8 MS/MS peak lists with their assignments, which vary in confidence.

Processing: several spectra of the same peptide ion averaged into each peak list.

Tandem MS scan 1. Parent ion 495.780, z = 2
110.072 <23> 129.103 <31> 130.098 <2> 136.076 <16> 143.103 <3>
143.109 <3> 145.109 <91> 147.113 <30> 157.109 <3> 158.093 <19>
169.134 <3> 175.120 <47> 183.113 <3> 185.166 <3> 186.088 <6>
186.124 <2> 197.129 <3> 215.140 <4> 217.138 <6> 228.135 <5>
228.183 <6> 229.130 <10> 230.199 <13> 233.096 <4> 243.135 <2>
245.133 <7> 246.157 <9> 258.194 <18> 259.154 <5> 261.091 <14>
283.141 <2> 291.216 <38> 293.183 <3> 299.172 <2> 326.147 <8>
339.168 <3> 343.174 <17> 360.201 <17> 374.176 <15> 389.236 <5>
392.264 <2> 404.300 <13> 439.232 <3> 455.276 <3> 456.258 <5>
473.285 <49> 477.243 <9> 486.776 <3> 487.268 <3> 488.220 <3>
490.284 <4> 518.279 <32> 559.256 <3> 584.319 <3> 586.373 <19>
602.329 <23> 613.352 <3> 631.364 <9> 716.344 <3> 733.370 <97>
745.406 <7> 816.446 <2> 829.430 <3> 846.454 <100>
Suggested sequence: [+144.1021]-IMEINAR (secure, 99%)
Modified residues: an iTRAQ 4-plex tag on the N-terminus
Formula: C39[13C]3H75N12[15N]O12S
Intensity explained: 61%
Backbone bonds with an ion: 6 of 6
Residues whose order the peaks leave open: none
Marked peaks: y1+ 175.120, y2+ 246.157, y3+ 360.201, y4+ 473.285, y5+ 602.329, y6+ 733.370, b1+ 258.194, b2+ 389.236, b3+ 518.279, b4+ 631.364, b5+ 745.406, b6+ 816.446, y1-H2O+ 157.109, y1-NH3+ 158.093, y2-NH3+ 229.130, y3-NH3+ 343.174, y4-H2O+ 455.276, y4-NH3+ 456.258, y5-H2O+ 584.319, y6-NH3+ 716.344, b4-H2O+ 613.352, a1+ 230.199, a3+ 490.284, p-H2O++ 486.776, p-NH3++ 487.268, internal NA 186.088, internal EI-CO 215.140, internal IN 228.135, internal ME-CO 233.096, internal EI 243.135, internal ME 261.091, internal INA 299.172, internal MEI 374.176, internal MEIN 488.220, whole tag 145.109

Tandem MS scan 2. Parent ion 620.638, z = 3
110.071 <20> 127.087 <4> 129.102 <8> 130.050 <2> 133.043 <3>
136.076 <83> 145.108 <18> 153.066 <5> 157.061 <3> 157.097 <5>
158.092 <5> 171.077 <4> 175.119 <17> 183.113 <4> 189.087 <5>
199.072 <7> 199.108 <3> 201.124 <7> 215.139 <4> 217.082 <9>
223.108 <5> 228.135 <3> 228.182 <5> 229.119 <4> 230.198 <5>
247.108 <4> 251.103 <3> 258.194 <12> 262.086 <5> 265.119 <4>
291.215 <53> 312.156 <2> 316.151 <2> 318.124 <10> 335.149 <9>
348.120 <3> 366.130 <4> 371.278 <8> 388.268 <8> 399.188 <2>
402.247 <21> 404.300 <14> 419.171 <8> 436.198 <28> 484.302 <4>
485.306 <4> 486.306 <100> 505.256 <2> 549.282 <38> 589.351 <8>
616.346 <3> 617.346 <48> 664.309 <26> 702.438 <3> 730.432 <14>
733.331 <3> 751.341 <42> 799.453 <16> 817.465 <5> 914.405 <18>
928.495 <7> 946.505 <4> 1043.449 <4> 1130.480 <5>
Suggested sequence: [+144.1021]-IIDMLSEYSDITC[+57.0215]R (secure, 99%)
Modified residues: an iTRAQ 4-plex tag on the N-terminus and carbamidomethylation on C13
Formula: C76[13C]3H130N19[15N]O27S2
Intensity explained: 77%
Backbone bonds with an ion: 13 of 13
Residues whose order the peaks leave open: none
Marked peaks: y1+ 175.119, y2+ 335.149, y3+ 436.198, y4+ 549.282, y5+ 664.309, y6+ 751.341, y7+ 914.405, y8+ 1043.449, y9+ 1130.480, b1+ 258.194, b2+ 371.278, b3+ 486.306, b4+ 617.346, b5+ 730.432, b6+ 817.465, b7+ 946.505, y1-NH3+ 158.092, y2-NH3+ 318.124, y3-NH3+ 419.171, y6-H2O+ 733.331, b6-H2O+ 799.453, b7-H2O+ 928.495, a1+ 230.198, a4+ 589.351, a5+ 702.438, internal LS-H2O 183.113, internal SE-CO 189.087, internal SE-H2O 199.072, internal LS 201.124, internal IT 215.139, internal SE 217.082, internal YS-CO 223.108, internal ID 229.119, internal YS 251.103, internal TC[+57.0215] 262.086, internal SDI 316.151, internal YSD-H2O 348.120, internal YSD 366.130, immonium C(cam) 133.043, immonium Y 136.076, whole tag 145.108

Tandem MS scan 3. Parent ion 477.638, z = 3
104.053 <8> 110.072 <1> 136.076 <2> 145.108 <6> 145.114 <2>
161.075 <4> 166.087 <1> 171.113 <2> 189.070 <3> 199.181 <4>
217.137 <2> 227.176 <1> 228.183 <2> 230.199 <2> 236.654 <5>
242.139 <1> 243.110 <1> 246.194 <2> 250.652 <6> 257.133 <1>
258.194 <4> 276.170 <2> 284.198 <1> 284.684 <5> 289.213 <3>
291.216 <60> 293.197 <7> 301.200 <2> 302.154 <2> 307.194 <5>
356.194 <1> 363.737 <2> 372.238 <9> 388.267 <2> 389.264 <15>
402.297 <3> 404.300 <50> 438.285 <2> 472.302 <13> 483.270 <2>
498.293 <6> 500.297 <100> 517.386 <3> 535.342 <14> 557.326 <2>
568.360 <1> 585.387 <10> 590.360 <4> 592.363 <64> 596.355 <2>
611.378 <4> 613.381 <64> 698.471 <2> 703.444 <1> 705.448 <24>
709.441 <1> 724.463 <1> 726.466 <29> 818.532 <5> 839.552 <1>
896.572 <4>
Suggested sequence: [+144.1021]-LNQILIGMLK[+144.1021] (secure, 99%)
Modified residues: an iTRAQ 4-plex tag on the N-terminus and an iTRAQ 4-plex tag on K10
Formula: C60[13C]6H119N15[15N]2O15S
Intensity explained: 84%
Backbone bonds with an ion: 9 of 9
Residues whose order the peaks leave open: none
Marked peaks: y1+ 291.216, y2+ 404.300, y3+ 535.342, y4+ 592.363, y5+ 705.448, y6+ 818.532, b1+ 258.194, b2+ 372.238, b3+ 500.297, b4+ 613.381, b5+ 726.466, b6+ 839.552, b7+ 896.572, b3-NH3+ 483.270, b4-NH3+ 596.355, b5-NH3+ 709.441, a1+ 230.199, a3+ 472.302, a4+ 585.387, a5+ 698.471, internal GM-CO 161.075, internal IG 171.113, internal GM 189.070, internal IL-CO 199.181, internal IL 227.176, internal NQ 243.110, internal LIG 284.198, internal IGM 302.154, internal NQI 356.194, immonium M 104.053, whole tag 145.108

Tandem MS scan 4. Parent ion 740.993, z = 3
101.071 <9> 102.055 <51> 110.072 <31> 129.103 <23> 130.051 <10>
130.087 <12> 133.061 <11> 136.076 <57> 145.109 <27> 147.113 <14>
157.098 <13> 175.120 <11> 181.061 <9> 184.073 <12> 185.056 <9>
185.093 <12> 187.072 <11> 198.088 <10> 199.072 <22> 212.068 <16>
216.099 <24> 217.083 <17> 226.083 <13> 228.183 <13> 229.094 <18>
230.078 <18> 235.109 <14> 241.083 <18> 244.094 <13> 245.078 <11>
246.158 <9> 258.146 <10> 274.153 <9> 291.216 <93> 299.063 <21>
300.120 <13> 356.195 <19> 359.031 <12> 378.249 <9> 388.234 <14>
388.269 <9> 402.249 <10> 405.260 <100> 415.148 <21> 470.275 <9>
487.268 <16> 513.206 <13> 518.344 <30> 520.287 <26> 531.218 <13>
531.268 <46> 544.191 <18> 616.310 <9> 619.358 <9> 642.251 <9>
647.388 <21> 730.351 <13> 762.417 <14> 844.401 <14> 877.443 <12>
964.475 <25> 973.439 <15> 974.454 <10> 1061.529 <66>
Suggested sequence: [+144.1021]-LNDENNEFS[+79.9663]SNNVDNK[+144.1021] (uncertain, 55%); else [+144.1021]-LNDENNEFSS[+79.9663]NNVDNK[+144.1021] (uncertain, 45%)
Marked peaks, taking the likeliest candidate: y1+ 291.216, y2+ 405.260, y3+ 520.287, y4+ 619.358, b3+ 487.268, b4+ 616.310, b5+ 730.351, b6+ 844.401, b7+ 973.439, y2-NH3+ 388.234, immonium E 102.055, whole tag 145.109, b7+ iso1 974.454

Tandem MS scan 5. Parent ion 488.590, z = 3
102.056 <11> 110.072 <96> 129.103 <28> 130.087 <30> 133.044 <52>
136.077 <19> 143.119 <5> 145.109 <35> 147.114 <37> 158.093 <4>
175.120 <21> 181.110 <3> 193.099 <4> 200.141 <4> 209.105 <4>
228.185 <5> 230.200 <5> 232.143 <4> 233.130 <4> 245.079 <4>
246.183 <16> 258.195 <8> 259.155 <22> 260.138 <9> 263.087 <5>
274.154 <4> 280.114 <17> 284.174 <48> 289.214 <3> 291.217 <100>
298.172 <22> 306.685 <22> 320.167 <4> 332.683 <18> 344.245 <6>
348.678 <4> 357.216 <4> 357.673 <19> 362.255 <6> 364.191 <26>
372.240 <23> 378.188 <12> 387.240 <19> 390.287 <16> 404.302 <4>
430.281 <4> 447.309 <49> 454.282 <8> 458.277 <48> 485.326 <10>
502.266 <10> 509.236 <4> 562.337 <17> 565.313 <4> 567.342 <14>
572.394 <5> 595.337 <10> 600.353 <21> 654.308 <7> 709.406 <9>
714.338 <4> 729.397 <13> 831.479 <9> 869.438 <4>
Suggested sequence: [+144.1021]-LEAHC[+57.0215]FDGVK[+144.1021] (secure, 99%)
Modified residues: an iTRAQ 4-plex tag on the N-terminus, carbamidomethylation on C5 and an iTRAQ 4-plex tag on K10
Formula: C59[13C]6H102N16[15N]2O18S
Intensity explained: 51%
Backbone bonds with an ion: 9 of 9
Residues whose order the peaks leave open: none
Marked peaks: y1+ 291.217, y2+ 390.287, y3+ 447.309, y4+ 562.337, y5+ 709.406, y6+ 869.438, b1+ 258.195, b2+ 387.240, b3+ 458.277, b4+ 595.337, b4++ 298.172, b5++ 378.188, b7++ 509.236, a1+ 230.200, a3+ 430.281, a4+ 567.342, internal AH-CO 181.110, internal AH 209.105, immonium E 102.056, immonium H 110.072, immonium C(cam) 133.044, whole tag 145.109

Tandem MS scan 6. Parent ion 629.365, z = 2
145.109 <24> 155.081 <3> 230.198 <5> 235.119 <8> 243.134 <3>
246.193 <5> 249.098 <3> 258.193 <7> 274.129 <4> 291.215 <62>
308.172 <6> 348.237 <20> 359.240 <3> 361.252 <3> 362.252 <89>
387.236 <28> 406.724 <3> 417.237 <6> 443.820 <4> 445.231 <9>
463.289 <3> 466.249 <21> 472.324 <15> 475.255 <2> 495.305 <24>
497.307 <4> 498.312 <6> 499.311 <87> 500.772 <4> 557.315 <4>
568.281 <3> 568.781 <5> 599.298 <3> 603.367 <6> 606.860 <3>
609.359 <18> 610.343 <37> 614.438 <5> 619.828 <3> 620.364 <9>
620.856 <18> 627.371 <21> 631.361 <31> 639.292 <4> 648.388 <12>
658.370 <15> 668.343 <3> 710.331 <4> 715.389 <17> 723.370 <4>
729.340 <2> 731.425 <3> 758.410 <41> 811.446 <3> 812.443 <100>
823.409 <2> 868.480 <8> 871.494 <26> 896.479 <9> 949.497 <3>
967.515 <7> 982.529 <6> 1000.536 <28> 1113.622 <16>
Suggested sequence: [+144.1021]-IELMQHAK[+144.1021] (secure, 99%)
Modified residues: an iTRAQ 4-plex tag on the N-terminus and an iTRAQ 4-plex tag on K8
Formula: C50[13C]6H96N14[15N]2O14S
Intensity explained: 64%
Backbone bonds with an ion: 7 of 7
Residues whose order the peaks leave open: none
Marked peaks: y1+ 291.215, y2+ 362.252, y3+ 499.311, y4+ 627.371, y5+ 758.410, y6+ 871.494, y7+ 1000.536, y7++ 500.772, b1+ 258.193, b2+ 387.236, b4+ 631.361, b6+ 896.479, b7+ 967.515, y4-H2O+ 609.359, y4-NH3+ 610.343, y7-H2O+ 982.529, b7-H2O+ 949.497, b7-H2O++ 475.255, a1+ 230.198, a2+ 359.240, a3+ 472.324, a4+ 603.367, a6+ 868.480, p-H2O++ 620.364, p-NH3++ 620.856, internal EL 243.134, whole tag 145.109

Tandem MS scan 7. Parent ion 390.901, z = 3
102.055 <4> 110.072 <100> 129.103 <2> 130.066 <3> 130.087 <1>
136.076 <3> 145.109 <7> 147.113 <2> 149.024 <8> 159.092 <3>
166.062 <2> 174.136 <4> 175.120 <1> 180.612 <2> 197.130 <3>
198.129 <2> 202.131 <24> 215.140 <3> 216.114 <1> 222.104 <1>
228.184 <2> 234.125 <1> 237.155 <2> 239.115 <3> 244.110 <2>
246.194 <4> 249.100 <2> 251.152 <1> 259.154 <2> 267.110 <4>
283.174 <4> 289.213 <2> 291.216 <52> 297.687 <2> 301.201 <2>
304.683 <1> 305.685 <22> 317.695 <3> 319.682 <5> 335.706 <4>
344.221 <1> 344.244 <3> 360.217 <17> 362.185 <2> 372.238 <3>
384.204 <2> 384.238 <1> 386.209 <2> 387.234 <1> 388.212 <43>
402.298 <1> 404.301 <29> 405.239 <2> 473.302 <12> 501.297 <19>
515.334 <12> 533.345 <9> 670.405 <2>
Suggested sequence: [+144.1021]-GWIHELK[+144.1021] (secure, 99%)
Modified residues: an iTRAQ 4-plex tag on the N-terminus and an iTRAQ 4-plex tag on K7
Formula: C50[13C]6H87N13[15N]2O12
Intensity explained: 78%
Backbone bonds with an ion: 6 of 6
Residues whose order the peaks leave open: none
Marked peaks: y1+ 291.216, y2+ 404.301, y3+ 533.345, y4+ 670.405, y4++ 335.706, b1+ 202.131, b2+ 388.212, b3+ 501.297, b4++ 319.682, b5++ 384.204, y3-H2O+ 515.334, a1+ 174.136, a2+ 360.217, a3+ 473.302, internal HE-CO 239.115, internal HE-H2O 249.100, internal IH 251.152, internal HE 267.110, immonium E 102.055, immonium H 110.072, immonium W 159.092, whole tag 145.109

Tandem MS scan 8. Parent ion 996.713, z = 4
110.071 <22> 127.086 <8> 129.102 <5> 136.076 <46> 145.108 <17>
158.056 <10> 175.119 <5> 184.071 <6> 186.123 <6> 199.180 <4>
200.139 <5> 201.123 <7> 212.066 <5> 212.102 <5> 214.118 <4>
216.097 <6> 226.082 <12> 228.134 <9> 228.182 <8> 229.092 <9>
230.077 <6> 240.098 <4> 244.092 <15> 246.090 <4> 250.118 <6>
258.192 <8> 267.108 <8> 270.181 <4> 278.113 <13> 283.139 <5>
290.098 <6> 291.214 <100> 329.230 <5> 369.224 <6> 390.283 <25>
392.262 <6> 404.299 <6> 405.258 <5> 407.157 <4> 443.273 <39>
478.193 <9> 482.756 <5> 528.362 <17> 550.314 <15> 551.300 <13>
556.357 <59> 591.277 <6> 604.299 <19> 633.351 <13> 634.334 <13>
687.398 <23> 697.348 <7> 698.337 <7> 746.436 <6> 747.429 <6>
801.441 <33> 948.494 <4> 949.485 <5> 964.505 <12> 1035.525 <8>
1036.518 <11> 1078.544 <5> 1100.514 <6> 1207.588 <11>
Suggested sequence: [+144.1021]-LANLMNYNELINNDDEHEQEQNVSSDIM[+15.9949]C[+57.0215]VK[+144.1021] (probable, 90%)
Modified residues: an iTRAQ 4-plex tag on the N-terminus, oxidation on M28, carbamidomethylation on C29 and an iTRAQ 4-plex tag on K31
Formula: C159[13C]6H263N45[15N]2O61S3
Intensity explained: 75%
Backbone bonds with an ion: 13 of 30
Residues whose order the peaks leave open: L10-I27
Marked peaks: y1+ 291.214, y2+ 390.283, y3+ 550.314, y4+ 697.348, b1+ 258.192, b2+ 329.230, b3+ 443.273, b4+ 556.357, b5+ 687.398, b6+ 801.441, b7+ 964.505, b8+ 1078.544, b9+ 1207.588, y4-CH4SO+ 633.351, y5-CH4SO+ 746.436, y7-CH4SO+ 948.494, y8-CH4SO+ 1035.525, a4+ 528.362, internal NV-CO 186.123, internal NL-CO 200.139, internal NV 214.118, internal NE-CO 216.097, internal NE-H2O 226.082, internal NL 228.134, internal NN 229.092, internal ND 230.077, internal NE 244.092, internal MN 246.090, internal NY-CO 250.118, internal EH 267.108, internal NY 278.113, internal SSD 290.098, internal YNE 407.157, immonium H 110.071, immonium Y 136.076, whole tag 145.108, y7-CH4SO+ iso1 949.485

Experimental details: Sample organism: Plasmodium falciparum. Fragmented by HCD.